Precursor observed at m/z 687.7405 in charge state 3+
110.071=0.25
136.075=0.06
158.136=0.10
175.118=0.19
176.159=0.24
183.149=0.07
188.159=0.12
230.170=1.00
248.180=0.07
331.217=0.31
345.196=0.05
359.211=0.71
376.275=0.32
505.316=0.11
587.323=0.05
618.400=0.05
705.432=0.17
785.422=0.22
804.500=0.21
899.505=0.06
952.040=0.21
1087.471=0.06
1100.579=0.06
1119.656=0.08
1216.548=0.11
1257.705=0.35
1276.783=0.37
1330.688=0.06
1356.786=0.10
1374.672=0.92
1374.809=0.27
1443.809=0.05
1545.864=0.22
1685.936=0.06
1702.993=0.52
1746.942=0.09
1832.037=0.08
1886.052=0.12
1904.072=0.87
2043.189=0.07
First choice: [+229.1629]-EPLTDK[+229.1629]DVSIEK[+229.1629]
Match confidence: 0.99
Mods: a TMT 6/10/11-plex tag on the N-terminus, a TMT 6/10/11-plex tag on K6 and a TMT 6/10/11-plex tag on K12
Formula: C83[13C]12H160N17[15N]3O29
Error: +1.1 ppm
Matched intensity: 50%
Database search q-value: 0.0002
Assignments: tag ion at 230.170; a1 at 331.217; b1 at 359.211; y1 at 376.275; y2 at 505.316; y3 at 618.400; y4 at 705.432; b5 at 785.422; y5 at 804.500; PLTDK[+229.1629]D internal at 899.505; b7 at 1257.705; y7 at 1276.783; b9 at 1443.809; b11 at 1685.936; y11 at 1702.993

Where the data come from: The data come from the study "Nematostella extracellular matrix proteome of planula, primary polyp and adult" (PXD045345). In terms of species, the sample is from Nematostella vectensis. Sample details: material: decellularized mesoglea (extracellular matrix). The enzyme used for digestion was trypsin. Analysis was carried out on Q Exactive.